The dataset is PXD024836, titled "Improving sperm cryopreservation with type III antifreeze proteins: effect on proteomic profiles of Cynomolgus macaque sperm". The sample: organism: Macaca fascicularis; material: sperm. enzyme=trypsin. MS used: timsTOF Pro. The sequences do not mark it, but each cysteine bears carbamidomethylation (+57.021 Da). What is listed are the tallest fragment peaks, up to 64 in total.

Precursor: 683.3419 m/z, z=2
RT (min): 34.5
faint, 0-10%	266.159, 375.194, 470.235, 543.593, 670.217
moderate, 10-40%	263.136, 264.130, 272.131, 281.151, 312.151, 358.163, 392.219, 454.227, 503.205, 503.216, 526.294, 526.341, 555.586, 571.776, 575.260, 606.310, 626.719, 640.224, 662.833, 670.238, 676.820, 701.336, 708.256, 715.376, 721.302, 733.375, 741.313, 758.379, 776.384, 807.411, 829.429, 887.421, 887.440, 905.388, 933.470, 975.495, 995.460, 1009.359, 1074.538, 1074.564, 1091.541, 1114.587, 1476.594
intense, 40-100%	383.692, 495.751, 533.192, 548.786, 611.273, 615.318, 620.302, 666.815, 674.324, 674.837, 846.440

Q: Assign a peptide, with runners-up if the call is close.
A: QYVELTDLEQK, high

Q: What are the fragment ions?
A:
264.130: a2
358.163: internal-DLE
503.216: b4-NH3
615.318: b5-H2O
674.837: prec-NH3++
715.376: y6-H2O
733.375: y6
829.429: y7-NH3
846.440: y7
975.495: y8
1074.564: y9
1091.541: b9

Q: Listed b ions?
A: b9.

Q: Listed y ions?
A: y6, y7, y8 and y9.